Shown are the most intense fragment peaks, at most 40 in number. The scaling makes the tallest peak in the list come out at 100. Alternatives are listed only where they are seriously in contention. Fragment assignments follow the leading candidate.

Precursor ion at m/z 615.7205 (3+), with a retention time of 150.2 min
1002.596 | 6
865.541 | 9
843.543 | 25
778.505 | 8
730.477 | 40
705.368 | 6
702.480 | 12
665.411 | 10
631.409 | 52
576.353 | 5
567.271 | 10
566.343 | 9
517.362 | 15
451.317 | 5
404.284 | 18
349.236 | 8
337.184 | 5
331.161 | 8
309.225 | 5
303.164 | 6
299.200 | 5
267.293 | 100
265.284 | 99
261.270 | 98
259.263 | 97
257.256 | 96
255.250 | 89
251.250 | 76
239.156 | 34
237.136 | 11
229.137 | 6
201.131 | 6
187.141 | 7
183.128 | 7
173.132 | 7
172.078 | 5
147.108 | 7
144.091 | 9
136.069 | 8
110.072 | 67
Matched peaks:
mz,ion
451.317,y(1)
566.343,y(2)
665.411,y(3)
778.505,y(4)
865.541,y(5)
1002.596,y(6)
404.284,b(1)
517.362,b(2)
631.409,b(3)
730.477,b(4)
702.480,a(4)
110.072,imm H
Proposed sequence: (+304.21)-VLNVLHSLVDK(+304.21)
Confidence: very high
PTMs: a TMTpro tag on the N-terminus and a TMTpro tag on K11; Molecular formula: C72[13C]14H147N17[15N]4O22; Error: +0.9 ppm; Cleavages seen: 10 of 10; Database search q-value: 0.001; Protein match: Eukaryotic translation initiation factor 3 subunit L (EIF3L, G3I505); Location: 229-239; Residues the ladder does not order: none

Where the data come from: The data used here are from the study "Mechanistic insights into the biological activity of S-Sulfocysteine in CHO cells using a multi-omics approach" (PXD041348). Sample organism: Cricetulus griseus. Sample conditions: run type: fraction series; strain: CHO-K1 GS; material: cells; extract: tryptic peptides, high pH reversed-phase fraction; fraction: fraction 4. Protease: trypsin. Instrument of acquisition: timsTOF Pro.